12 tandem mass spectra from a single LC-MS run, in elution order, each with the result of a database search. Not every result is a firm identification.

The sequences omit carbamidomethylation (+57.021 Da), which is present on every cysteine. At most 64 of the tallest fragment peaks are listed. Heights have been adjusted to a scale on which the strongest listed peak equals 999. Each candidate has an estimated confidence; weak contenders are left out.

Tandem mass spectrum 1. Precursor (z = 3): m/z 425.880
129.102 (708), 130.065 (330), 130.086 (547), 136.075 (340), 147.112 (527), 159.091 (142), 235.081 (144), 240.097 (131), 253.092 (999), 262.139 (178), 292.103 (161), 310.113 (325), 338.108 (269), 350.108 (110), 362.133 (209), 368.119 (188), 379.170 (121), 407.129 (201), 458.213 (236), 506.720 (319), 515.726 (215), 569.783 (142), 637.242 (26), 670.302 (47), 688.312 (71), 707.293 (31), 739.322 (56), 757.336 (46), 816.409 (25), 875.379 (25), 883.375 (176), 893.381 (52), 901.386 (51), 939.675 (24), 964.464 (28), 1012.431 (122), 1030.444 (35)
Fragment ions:
y1-H2O 129.102
y1-NH3 130.086
y1 147.112
immonium W 159.091
b6²⁺ 379.170
b8-H2O²⁺ 506.720
b8²⁺ 515.726
y9²⁺ 569.783
b5 670.302
b6-H2O 739.322
b6 757.336
b8-H2O 1012.431
b8 1030.444
Peptide call: HFRDNSWSVK
Reliability: very high
Other candidates: none
Modified residues: none

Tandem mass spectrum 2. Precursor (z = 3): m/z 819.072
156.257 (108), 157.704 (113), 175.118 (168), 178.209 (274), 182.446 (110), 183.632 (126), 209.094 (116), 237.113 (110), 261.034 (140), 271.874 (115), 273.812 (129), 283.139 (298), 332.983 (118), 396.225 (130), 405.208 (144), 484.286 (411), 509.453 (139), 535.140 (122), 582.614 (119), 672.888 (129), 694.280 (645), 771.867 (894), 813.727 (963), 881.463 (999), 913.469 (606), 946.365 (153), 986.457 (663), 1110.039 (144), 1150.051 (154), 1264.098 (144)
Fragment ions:
y1 175.118
y3 405.208
b4 484.286
y5 694.280
y12²⁺ 771.867
b15²⁺ 881.463
b8 913.469
y7 946.365
y16²⁺ 986.457
y19²⁺ 1150.051
Peptide call: RLVDVSQDVIVREHDCETER
Reliability: high
Other candidates: none
Modified residues: only the fixed ones

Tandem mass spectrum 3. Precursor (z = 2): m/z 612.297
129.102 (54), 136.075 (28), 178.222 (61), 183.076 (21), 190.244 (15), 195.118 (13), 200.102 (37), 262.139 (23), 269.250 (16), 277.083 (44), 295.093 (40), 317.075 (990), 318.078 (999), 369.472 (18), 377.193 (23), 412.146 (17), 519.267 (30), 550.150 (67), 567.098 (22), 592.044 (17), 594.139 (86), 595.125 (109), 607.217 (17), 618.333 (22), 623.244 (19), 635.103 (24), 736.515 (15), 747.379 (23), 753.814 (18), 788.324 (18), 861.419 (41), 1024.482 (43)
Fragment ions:
immonium Y 136.075
b2-NH3 183.076
b2 200.102
y3 377.193
y5 519.267
y6 618.333
y7 747.379
y8 861.419
y9 1024.482
Peptide call: AQYNEVAAAMR
Reliability: high
Other candidates: none
Modified residues: none

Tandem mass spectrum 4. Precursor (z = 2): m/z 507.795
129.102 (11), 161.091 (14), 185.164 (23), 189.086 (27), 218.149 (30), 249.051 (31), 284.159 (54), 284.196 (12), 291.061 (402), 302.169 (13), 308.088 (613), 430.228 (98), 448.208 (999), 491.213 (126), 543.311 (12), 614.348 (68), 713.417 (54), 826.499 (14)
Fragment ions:
y1-H2O 129.102
a2 161.091
b2 189.086
y2 218.149
b3-H2O 284.159
b3 302.169
y4 430.228
y5 543.311
y6 614.348
y7 713.417
y8 826.499
Peptide call: STIVAIPDAK
Reliability: high
Other candidates: none
Modified residues: none

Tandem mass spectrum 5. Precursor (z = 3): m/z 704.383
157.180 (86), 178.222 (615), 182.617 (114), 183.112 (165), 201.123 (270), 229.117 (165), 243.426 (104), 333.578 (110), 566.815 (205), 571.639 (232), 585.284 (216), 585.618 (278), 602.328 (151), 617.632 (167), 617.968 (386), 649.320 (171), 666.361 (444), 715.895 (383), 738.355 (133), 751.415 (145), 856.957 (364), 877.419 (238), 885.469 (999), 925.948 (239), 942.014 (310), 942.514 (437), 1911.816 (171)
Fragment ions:
a2 201.123
b2 229.117
y10²⁺ 566.815
y11²⁺ 602.328
y12²⁺ 666.361
y13²⁺ 715.895
y14²⁺ 751.415
y16²⁺ 856.957
y17²⁺ 885.469
y18²⁺ 942.014
y18²⁺ iso1 942.514
Peptide call: EVLGPNAVQAGSLNRPGYLR
Reliability: high
Other candidates: none
Modified residues: none

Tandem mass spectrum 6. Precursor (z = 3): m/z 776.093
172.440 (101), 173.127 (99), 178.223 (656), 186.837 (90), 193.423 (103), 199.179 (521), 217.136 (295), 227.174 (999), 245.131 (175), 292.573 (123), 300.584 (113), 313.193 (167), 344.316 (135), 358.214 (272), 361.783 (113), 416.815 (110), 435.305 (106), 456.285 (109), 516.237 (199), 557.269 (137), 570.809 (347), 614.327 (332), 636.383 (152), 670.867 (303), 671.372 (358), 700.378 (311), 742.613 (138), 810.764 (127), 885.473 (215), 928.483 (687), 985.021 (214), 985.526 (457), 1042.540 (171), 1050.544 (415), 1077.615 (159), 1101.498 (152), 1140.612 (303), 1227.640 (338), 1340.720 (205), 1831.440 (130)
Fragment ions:
a2 199.179
int. LM-CO 217.136
b2 227.174
int. LM 245.131
b3 358.214
y11²⁺ 570.809
y12²⁺ 614.327
y6-CH4SO 636.383
y13²⁺ 670.867
y13²⁺ iso1 671.372
y6 700.378
y18²⁺ 928.483
y19²⁺ 985.021
y19²⁺ iso1 985.526
y20²⁺ 1050.544
y11 1140.612
y12 1227.640
y13 1340.720
Peptide call: ILMLSSNNILSPASGKPLAM[+15.9949]PR
Reliability: high
Other candidates: none
Modified residues: oxidation on M20

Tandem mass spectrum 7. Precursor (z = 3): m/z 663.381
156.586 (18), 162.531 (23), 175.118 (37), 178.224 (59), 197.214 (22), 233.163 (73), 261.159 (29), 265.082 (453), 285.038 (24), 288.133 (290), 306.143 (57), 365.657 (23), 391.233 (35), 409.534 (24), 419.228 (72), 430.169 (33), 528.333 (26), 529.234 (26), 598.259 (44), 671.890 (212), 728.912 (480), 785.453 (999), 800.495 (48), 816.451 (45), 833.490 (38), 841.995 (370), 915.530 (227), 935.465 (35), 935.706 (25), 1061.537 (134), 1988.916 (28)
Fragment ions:
y1 175.118
int. FI-CO 233.163
int. FI 261.159
b3-H2O 288.133
b3 306.143
a4 391.233
b4 419.228
y9²⁺ 528.333
y12²⁺ 671.890
y13²⁺ 728.912
y14²⁺ 785.453
y7 800.495
y15-NH3²⁺ 833.490
y15²⁺ 841.995
y16²⁺ 915.530
Peptide call: GTFIINGTERVVVSQLVR
Reliability: high
Other candidates: none
Modified residues: none

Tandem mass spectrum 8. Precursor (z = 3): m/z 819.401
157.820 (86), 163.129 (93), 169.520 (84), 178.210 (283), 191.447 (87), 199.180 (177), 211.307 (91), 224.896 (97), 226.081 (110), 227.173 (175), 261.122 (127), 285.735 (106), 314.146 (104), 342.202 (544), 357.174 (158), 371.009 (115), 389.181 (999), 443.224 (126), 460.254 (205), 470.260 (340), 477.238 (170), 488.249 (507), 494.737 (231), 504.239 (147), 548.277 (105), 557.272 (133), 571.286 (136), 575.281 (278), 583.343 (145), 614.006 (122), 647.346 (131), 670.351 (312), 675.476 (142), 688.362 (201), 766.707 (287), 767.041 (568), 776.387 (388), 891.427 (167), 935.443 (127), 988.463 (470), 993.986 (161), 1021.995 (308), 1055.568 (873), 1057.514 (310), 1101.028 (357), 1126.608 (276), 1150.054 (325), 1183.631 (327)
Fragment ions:
y5 477.238
y10²⁺ 494.737
int. IDRY 548.277
y22³⁺ 766.707
y22³⁺ iso1 767.041
y8 776.387
y10 988.463
y19²⁺ 1021.995
y20²⁺ 1057.514
y21²⁺ 1101.028
Peptide call: SAPSAGGFIDRYVFPDGELTGSGR
Reliability: high
Other candidates: none
Modified residues: none
Likely co-fragmented peptide: LIDLGAPEIIVNNEK, 2+, precursor 819.46. Ions: b2 227.173, b3 342.202, y4 504.239, b6 583.343, y9 1055.568, y10 1126.608, y11 1183.631

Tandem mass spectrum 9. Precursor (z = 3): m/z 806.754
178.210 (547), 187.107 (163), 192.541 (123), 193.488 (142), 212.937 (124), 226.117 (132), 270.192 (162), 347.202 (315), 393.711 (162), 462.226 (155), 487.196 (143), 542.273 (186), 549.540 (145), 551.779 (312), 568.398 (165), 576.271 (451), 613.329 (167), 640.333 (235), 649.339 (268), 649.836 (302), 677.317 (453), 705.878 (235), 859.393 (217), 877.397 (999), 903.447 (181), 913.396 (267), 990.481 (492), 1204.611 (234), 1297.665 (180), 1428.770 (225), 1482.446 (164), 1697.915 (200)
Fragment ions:
b2 270.192
y3 347.202
y4 462.226
b10-H2O²⁺ 542.273
y6 576.271
b5 613.329
b12-H2O²⁺ 649.339
b12-NH3²⁺ 649.836
y7 677.317
b13-H2O²⁺ 705.878
y9-H2O 859.393
y9 877.397
y10 990.481
y12 1204.611
b12-H2O 1297.665
b13 1428.770
Peptide call: IRDLDTASQTLTLIAETGGDATR
Reliability: high
Other candidates: none
Modified residues: none

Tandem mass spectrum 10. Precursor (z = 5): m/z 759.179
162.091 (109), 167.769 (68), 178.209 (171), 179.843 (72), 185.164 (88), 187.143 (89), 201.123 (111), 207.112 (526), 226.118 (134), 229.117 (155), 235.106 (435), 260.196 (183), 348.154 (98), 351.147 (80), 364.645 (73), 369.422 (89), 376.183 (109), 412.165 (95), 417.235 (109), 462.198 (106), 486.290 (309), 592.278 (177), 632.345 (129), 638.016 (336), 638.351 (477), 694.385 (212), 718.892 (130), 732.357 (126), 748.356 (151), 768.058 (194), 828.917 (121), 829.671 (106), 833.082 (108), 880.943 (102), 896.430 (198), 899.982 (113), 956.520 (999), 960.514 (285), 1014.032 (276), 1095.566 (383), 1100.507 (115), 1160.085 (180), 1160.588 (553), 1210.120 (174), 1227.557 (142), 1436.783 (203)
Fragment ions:
int. VE-CO 201.123
a2 207.112
int. PQ 226.118
int. VE 229.117
b2 235.106
y2 260.196
int. VEF 376.183
b5-H2O 462.198
y4 486.290
y17³⁺ 638.016
y17³⁺ iso1 638.351
y6 694.385
y13²⁺ 718.892
y17²⁺ 956.520
y18²⁺ 1014.032
y19²⁺ 1095.566
y20²⁺ 1160.085
b12 1227.557
y13 1436.783
Peptide call: FSGTSPDGHLVEFVEYDPQIHPFLVGTQAHPELK
Reliability: high
Other candidates: none
Modified residues: none

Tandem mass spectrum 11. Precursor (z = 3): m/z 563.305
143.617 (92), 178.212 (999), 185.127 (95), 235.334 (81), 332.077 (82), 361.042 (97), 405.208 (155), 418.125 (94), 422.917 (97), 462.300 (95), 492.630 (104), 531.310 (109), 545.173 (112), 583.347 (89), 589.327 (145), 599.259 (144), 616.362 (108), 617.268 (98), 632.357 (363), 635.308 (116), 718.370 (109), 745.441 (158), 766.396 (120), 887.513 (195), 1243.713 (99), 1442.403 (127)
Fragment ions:
y5 531.310
b7-H2O 599.259
b7 617.268
y6 632.357
y7 745.441
y9 887.513
Peptide call: VAGAGCTLAAAITAELAK
Reliability: high
Other candidates: none
Modified residues: only the fixed ones

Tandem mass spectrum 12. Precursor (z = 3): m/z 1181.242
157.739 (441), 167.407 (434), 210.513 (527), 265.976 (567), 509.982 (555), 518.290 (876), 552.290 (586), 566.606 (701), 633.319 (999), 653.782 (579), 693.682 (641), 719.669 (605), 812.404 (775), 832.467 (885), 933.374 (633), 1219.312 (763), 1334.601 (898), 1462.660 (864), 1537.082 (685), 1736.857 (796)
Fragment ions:
y4 518.290
y5 633.319
b16²⁺ 812.404
y12 1334.601
y14 1462.660
b17 1736.857
Peptide call: DGLCNVFVPHATAGLAIIETGAGSDDDLVDTLER
Reliability: low
Other candidates: none

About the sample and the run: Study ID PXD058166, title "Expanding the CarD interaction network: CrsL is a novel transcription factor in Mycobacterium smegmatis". The sample comes from Mycolicibacterium smegmatis. Sample conditions: material: cells; genotype: CarD-FLAG; treatment: anhydrotetracycline induction; dose: 1 ng/mL anhydrotetracycline; time: stationary phase (24 h); medium: Middlebrook 7H9 with 0.2% glycerol and 0.05% Tween 80; extract: anti-FLAG immunoprecipitation eluate. Peptides were produced with trypsin as the protease. The instrument in this experiment was Orbitrap Fusion Lumos; ions were fragmented by HCD.